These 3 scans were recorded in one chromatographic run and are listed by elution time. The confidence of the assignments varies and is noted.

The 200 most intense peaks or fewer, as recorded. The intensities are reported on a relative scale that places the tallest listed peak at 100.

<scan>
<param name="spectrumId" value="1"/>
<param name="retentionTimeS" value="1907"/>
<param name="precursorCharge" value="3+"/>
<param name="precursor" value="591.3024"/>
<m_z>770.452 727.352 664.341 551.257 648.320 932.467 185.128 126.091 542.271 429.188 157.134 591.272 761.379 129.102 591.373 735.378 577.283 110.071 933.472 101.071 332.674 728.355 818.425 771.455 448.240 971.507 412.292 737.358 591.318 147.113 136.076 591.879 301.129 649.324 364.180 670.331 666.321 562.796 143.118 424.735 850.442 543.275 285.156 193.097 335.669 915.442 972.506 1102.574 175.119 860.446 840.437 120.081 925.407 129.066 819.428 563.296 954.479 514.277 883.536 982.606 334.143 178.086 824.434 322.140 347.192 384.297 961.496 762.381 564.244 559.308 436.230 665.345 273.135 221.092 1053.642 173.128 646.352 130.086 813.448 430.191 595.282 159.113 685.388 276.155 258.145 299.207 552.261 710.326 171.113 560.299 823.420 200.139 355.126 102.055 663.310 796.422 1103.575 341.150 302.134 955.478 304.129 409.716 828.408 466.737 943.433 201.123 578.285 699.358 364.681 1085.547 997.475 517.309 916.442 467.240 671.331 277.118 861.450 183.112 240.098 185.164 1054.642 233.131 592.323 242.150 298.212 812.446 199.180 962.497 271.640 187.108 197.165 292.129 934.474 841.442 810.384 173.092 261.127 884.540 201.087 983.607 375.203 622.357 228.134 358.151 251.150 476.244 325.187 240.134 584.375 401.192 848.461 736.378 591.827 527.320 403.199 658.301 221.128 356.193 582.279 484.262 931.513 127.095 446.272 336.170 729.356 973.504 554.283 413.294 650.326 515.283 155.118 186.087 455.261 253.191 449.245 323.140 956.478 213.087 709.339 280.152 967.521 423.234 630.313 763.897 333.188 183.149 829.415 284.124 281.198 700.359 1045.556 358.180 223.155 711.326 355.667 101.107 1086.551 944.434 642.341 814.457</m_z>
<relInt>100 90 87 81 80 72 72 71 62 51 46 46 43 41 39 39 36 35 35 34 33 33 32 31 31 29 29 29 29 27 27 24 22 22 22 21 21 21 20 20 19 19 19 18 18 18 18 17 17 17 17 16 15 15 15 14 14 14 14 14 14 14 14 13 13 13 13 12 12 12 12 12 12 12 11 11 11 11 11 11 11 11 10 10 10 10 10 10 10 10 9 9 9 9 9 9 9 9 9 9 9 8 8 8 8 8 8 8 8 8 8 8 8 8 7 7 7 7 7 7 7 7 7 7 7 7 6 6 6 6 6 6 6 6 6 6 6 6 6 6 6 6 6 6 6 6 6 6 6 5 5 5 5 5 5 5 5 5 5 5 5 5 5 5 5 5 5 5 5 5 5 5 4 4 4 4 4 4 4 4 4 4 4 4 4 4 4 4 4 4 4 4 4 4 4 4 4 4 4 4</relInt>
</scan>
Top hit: unassigned
Seems to contain ions of: SVM[Oxidation]LAAGDTFR/2 at m/z 592.29, with 175.119 (y1) | 187.108 (b2) | 334.143 (b3) | 423.234 (y3) | 595.282 (y5) | 666.321 (y6) | 737.358 (y7) | 850.442 (y8) | 997.475 (y9)

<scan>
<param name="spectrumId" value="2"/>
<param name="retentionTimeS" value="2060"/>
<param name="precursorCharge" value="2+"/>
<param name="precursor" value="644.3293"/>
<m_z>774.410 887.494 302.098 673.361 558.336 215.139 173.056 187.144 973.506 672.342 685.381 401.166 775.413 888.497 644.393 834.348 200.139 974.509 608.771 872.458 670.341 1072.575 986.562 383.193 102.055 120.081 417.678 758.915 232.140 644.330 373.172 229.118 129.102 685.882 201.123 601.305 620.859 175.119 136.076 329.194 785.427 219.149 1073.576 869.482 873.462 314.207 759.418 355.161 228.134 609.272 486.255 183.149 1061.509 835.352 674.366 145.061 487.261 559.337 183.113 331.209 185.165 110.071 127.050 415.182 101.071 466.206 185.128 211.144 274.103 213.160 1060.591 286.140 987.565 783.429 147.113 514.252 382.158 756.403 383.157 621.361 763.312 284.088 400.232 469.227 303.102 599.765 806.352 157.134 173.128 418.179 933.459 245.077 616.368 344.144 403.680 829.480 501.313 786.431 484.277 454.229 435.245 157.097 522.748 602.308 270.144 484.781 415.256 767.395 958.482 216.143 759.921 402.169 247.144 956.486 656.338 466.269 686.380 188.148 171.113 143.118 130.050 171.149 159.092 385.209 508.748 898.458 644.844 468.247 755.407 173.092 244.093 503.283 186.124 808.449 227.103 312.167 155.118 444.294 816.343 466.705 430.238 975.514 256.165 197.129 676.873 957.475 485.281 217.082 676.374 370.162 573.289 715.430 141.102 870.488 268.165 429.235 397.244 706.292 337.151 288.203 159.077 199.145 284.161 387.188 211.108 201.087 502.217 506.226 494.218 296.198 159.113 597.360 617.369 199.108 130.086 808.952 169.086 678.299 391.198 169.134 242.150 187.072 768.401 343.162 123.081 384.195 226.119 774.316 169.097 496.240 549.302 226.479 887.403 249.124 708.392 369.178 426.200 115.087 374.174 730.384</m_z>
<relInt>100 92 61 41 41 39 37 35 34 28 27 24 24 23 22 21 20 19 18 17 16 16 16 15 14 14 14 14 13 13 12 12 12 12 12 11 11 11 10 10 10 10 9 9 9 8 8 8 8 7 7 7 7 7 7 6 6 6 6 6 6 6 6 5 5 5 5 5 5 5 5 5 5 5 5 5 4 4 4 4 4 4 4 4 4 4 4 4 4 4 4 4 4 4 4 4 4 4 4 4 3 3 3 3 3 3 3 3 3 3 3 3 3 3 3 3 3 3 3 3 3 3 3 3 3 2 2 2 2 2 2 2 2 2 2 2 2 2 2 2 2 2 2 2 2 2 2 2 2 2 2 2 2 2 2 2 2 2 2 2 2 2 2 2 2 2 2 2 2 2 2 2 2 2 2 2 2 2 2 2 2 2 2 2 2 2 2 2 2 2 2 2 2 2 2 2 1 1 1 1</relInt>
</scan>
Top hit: EGDVLGQAQSGVK - 0.50
Ions assigned: 147.113 (y1) | 774.410 (y8) | 887.494 (y9) | 986.562 (y10) | 187.072 (b2) | 302.098 (b3) | 401.166 (b4) | 514.252 (b5) | 129.102 (y1-H2O) | 130.086 (y1-NH3) | 756.403 (y8-H2O) | 869.482 (y9-H2O) | 435.245 (y9-H2O^2) | 284.088 (b3-H2O) | 383.157 (b4-H2O) | 496.240 (b5-H2O) | 102.055 (a1) | 159.077 (a2) | 274.103 (a3) | 373.172 (a4) | 486.255 (a5) | 644.330 (p^2) | 385.209 (int(GDVL)) | 101.071 (imm. Q) | 303.102 (b3 isotope) | 374.174 (a4 isotope) | 402.169 (b4 isotope) | 775.413 (y8 isotope) | 870.488 (y9-H2O isotope) | 888.497 (y9 isotope) | 987.565 (y10 isotope)
Apparently also in the isolation window: TLVTSIANSAPGR/2 at m/z 643.86, with 175.119 (y1) | 215.139 (b2) | 232.140 (y2) | 314.207 (b3) | 329.194 (y3) | 400.232 (y4) | 415.256 (b4) | 487.261 (y5) | 601.305 (y6) | 672.342 (y7) | 785.427 (y8) | 872.458 (y9) | 973.506 (y10) | 1072.575 (y11)

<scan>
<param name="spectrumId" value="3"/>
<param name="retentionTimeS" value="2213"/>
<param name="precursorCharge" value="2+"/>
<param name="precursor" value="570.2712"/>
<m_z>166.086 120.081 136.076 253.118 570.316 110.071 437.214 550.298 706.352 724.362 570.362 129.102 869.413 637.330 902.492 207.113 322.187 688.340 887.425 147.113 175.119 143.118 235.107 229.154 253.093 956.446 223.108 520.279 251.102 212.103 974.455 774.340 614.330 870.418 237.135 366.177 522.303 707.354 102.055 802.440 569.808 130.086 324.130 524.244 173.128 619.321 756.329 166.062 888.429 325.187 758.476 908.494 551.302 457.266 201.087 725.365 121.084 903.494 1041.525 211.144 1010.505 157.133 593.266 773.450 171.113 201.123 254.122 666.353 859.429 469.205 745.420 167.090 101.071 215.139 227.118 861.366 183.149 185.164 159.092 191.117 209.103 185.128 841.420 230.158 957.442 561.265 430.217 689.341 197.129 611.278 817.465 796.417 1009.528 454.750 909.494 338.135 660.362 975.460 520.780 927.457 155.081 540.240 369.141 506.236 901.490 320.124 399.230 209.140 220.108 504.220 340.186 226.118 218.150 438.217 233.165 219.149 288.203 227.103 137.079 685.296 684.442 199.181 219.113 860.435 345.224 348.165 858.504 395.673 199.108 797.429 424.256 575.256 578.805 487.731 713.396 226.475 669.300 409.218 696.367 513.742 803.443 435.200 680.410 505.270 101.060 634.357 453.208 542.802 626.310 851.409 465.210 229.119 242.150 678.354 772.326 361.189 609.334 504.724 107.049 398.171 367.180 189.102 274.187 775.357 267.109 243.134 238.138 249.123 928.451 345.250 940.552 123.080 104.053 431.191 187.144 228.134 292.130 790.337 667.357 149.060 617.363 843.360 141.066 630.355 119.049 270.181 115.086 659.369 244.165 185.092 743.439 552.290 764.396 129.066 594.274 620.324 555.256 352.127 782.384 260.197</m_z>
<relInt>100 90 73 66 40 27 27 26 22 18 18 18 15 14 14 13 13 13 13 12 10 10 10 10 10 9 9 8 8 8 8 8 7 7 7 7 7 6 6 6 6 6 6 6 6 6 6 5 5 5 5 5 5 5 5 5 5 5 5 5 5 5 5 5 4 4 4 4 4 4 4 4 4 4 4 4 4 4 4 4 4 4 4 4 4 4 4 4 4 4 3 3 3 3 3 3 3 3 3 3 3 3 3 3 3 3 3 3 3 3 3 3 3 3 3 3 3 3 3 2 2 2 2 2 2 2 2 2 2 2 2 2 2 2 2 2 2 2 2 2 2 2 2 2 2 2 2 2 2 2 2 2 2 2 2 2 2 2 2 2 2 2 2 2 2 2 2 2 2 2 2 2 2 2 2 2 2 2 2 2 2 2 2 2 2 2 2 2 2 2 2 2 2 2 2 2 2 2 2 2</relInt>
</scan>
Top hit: unassigned

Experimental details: Digested with trypsin. For these measurements the instrument was Orbitrap Exploris 480 and fragmentation was done by HCD.